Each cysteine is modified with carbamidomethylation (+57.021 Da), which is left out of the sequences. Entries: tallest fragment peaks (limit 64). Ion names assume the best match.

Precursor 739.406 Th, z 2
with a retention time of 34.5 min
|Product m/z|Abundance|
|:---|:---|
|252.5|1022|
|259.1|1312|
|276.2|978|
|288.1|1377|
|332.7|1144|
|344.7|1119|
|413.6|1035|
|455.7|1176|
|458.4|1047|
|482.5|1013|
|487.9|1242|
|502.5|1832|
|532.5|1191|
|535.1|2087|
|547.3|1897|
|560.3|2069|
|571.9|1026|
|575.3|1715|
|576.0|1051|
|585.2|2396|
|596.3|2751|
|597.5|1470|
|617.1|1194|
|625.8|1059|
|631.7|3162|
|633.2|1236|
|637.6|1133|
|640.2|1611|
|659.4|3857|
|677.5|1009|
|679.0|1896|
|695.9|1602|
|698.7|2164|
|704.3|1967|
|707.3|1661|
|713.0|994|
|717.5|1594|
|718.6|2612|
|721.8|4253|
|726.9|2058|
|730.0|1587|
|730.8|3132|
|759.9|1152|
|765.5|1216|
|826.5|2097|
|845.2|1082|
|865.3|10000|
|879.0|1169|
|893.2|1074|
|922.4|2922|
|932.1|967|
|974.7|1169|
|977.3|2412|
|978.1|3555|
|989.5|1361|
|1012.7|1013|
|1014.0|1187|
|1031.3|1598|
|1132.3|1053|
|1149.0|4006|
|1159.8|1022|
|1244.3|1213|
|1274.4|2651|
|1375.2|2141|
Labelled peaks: 865.3: y8 | 978.1: y9 | 631.7: y12^2+ | 596.3: b6-NH3 | 1274.4: b12 | 585.2: a6 | 560.3: y5 | 575.3: y11^2+ | 1031.3: b10 | 617.1: y6
Leading candidate: TNIGNIFTGIKDGK, firm, 99%
Formula: C65H108N18O21
Calculated monoisotopic mass: 1476.7936 Da
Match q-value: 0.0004
Precursor neutral mass: 1476.797 Da

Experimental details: This sample is of Trichococcus patagoniensis origin. Experimental condition: strain: DSM 18806T; material: cells; treatment: growth at 30 °C; extract: French press lysate, in-gel tryptic digest; fraction: gel slice b. For digestion, trypsin was used. MS2 spectra: CID, acquired on LTQ Orbitrap. Fragment tolerance: 0.5 m/z.